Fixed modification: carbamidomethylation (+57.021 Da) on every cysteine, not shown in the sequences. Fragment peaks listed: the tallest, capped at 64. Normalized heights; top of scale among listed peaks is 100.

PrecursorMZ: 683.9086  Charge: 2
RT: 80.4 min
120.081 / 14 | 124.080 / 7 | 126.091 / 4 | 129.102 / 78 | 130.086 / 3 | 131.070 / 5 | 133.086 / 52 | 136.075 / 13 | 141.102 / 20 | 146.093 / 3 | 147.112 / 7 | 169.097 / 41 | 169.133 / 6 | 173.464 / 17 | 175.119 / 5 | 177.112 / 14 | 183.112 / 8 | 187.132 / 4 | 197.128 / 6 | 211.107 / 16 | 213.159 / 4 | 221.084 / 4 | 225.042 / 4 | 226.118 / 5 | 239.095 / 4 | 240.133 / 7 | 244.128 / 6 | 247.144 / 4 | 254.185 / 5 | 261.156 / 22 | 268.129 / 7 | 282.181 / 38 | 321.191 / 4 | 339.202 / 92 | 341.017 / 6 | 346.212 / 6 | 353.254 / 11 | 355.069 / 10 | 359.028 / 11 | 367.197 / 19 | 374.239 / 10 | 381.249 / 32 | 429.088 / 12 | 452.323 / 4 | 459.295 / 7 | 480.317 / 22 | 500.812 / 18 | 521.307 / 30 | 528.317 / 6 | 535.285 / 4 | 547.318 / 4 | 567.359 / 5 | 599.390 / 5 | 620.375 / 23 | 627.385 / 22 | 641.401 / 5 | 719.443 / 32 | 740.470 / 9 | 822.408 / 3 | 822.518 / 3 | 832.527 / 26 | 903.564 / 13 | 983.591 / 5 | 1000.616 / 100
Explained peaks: 120.081 is Imm-F; 129.102 is y1-H2O; 130.086 is y1-NH3; 147.112 is y1; 183.112 is a2; 211.107 is b2; 240.133 is a3; 244.128 is y2-NH3; 261.156 is y2; 268.129 is b3; 282.181 is int. PAI; 339.202 is a4; 346.212 is int. VVF; 367.197 is b4; 374.239 is y3; 381.249 is int. VPAI; 459.295 is int. IVVF; 480.317 is int. PAIVV; 500.812 is y9(2+); 521.307 is y4; 535.285 is b6; 620.375 is y5; 627.385 is int. PAIVVF; 719.443 is y6; 832.527 is y7; 903.564 is y8; 983.591 is y9-NH3; 1000.616 is y9
Rank 1: [Gln->pyro-Glu]-QVGVPAIVVFLNK
ID confidence: almost certain
Alternative assignments: none found
Formula: C66H107N15O16 | Theoretical neutral mass: 1365.8020 Da | Share of listed intensity explained: 67% | Observed mass: 1365.803 Da

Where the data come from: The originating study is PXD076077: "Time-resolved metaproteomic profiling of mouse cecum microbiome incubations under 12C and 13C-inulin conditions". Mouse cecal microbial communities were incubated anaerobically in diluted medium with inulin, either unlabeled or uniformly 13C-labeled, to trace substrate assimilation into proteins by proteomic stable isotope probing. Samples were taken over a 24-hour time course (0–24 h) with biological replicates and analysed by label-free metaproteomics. Protease used: trypsin. Acquired on Orbitrap Fusion with HCD.